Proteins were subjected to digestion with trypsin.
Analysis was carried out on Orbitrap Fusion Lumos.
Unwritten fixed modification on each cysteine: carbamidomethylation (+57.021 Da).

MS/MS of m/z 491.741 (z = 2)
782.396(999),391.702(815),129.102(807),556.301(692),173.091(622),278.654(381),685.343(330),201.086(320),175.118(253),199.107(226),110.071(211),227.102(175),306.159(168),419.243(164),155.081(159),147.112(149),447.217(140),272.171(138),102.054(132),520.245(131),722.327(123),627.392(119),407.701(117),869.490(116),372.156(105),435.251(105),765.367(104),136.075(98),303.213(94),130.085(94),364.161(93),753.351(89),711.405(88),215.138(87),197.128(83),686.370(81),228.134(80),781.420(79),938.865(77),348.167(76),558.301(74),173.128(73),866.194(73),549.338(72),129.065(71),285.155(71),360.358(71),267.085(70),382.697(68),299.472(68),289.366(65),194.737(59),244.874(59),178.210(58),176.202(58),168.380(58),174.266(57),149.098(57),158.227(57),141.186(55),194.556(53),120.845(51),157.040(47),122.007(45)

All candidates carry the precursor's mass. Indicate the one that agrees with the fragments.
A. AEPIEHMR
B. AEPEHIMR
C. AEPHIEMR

Best fit: B

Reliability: 99%
Labelled peaks:
mz,ion
102.054,imm. E
110.071,imm. H
173.091,a2
175.118,y1
199.107,internal EP-CO
201.086,b2
227.102,internal EP
278.654,y4++
306.159,y2
364.161,internal PEH
382.697,y6-H2O++
391.702,y6++
419.243,y3
447.217,y7-H2O++
556.301,y4
685.343,y5
765.367,y6-NH3
782.396,y6